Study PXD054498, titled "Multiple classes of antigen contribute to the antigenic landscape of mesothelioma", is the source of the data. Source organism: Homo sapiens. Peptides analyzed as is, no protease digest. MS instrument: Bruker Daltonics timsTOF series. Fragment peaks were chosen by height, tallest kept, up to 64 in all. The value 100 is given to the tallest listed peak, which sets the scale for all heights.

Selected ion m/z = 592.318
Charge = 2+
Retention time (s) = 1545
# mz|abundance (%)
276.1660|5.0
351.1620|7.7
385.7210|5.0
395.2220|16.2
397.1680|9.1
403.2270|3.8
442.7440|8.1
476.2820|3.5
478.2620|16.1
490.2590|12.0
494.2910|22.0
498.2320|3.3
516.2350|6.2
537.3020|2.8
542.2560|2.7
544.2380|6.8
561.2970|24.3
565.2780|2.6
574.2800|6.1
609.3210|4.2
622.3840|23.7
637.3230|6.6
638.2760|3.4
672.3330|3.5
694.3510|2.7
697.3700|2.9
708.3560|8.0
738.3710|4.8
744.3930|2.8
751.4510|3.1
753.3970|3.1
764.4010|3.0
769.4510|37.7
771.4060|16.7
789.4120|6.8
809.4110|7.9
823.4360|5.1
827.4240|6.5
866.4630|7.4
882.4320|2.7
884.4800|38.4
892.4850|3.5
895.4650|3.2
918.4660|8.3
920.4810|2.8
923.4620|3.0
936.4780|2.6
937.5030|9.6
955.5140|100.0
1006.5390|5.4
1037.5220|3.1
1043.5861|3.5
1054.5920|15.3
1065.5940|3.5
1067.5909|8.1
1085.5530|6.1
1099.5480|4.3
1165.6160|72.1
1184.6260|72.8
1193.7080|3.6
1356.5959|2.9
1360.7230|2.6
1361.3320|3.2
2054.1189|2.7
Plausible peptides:
#1 EVADFKVFTK [99%]
Formula: C56H86N12O16; Monoisotopic mass: 1182.6285 Da; Explained intensity: 53%; Protein match: Filamin-C (FLNC, Q14315); Protein positions: 493-502; Protein's organism: Homo sapiens
Fragment ions:
276.1660 → FK internal
395.2220 → y3
397.1680 → b4-H2O
442.7440 → y7^2
476.2820 → y4-H2O
478.2620 → y8^2
490.2590 → DFKV internal
494.2910 → y4
544.2380 → b5-H2O
622.3840 → y5
672.3330 → b6-H2O
751.4510 → y6-H2O
769.4510 → y6
771.4060 → b7-H2O
789.4120 → b7
866.4630 → y7-H2O
884.4800 → y7
918.4660 → b8-H2O
936.4780 → b8
937.5030 → y8-H2O
955.5140 → y8
1037.5220 → b9
1054.5920 → y9